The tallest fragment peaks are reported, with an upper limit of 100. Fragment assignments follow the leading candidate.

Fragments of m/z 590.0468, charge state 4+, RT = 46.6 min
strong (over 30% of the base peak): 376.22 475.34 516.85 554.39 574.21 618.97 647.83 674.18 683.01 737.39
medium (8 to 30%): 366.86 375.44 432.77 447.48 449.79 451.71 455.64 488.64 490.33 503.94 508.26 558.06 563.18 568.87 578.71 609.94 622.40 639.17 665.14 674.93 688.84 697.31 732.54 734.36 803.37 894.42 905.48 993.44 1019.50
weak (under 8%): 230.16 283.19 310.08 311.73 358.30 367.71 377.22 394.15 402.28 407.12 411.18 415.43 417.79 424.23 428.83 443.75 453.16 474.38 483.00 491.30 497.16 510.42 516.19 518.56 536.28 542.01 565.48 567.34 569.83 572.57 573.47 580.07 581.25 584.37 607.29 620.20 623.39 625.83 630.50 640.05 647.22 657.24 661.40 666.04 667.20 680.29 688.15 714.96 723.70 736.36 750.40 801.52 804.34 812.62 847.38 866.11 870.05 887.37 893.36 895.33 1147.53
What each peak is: 376.22 is y1 +K(tmt), 893.36 is y5, 503.94 is y6^2 +I, 554.39 is y7^2 +T, 618.97 is y8^2 +E, 683.01 is y9^2 +Q, 455.64 is y9^3, 732.54 is y10^2 +V, 812.62 is y11^2 +C(cam), 870.05 is y12^2 +D, 734.36 is b4, 894.42 is b5 +C(cam), 993.44 is b6 +V, 801.52 is b11^2, 609.94 is y8-18^2, 803.37 is y11-18^2, 490.33 is y2 or b2, 895.33 is b5 isotope
Peptide matches:
- (tmt)-M(ox)LEDC(cam)VQETIHEHNK(tmt) (confidence 99%)
Formula: C93[13C]8H163N25[15N]2O33S2; Calculated monoisotopic mass: 2356.1557 Da; Error: +1.0 ppm; Explained intensity: 34%; Backbone bonds with an ion: 10 of 14; Species: Homo sapiens; Observed mass: 2356.158 Da; Order taken from the database: M1-E3, E12-N14

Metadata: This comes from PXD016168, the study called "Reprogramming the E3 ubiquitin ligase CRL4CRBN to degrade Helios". The sample was prepared from Homo sapiens. Urea lysis, reduction/alkylation, methanol/chloroform precipitation, LysC/trypsin digestion, TMT 11-plex labelling, high-pH reversed-phase fractionation into 24 pooled fractions; nanoLC 190 min gradient on Orbitrap Fusion Lumos. The proteins were cleaved with trypsin. For these measurements the instrument was Orbitrap Fusion Lumos and fragmentation was done by CID. Fragments were measured at unit resolution, so match them within 0.5 m/z.